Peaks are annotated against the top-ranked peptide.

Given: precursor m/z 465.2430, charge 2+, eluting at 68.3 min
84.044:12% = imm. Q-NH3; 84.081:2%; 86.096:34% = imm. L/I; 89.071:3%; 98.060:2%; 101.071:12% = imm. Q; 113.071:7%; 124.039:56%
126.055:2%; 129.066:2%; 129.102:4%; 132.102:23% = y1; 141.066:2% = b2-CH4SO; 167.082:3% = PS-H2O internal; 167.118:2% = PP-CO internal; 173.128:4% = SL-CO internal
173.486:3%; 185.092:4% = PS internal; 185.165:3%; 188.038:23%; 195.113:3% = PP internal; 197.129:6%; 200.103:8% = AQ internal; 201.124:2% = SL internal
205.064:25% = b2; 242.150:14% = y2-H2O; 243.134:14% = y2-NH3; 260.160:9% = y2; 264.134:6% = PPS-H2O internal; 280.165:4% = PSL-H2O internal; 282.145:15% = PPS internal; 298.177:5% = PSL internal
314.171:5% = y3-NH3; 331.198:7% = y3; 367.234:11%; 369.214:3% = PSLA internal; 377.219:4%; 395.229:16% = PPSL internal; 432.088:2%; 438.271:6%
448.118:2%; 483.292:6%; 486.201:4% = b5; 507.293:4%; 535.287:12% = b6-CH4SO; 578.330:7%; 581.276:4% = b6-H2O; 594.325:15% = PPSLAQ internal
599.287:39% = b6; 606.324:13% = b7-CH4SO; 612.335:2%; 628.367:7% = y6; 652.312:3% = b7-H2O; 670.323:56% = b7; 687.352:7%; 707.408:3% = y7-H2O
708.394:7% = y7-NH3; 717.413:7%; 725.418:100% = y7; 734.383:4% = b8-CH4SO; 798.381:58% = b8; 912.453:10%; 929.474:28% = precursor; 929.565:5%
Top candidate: GM(+15.99)PPSLAQL
Probability: 99%
Competing matches: none in contention
Modified residues: oxidation on M2; Explained intensity: 76%; Backbone bonds with an ion: 6 of 8; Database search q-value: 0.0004; Measured neutral mass: 928.471 Da; Order not shown by the fragments: G1-M2, P4-S5

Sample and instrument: The sample originates from Homo sapiens. Conditions of this sample: run type: fraction series; strain: SK-N-MC expressing HLA-A*02:01; material: cells; health: Ewing sarcoma; treatment: untreated; extract: HLA class I peptides (bb7.2 immunoprecipitation); fraction: 2. Peptides analyzed as is, no protease digest. The spectra were recorded on Orbitrap Fusion.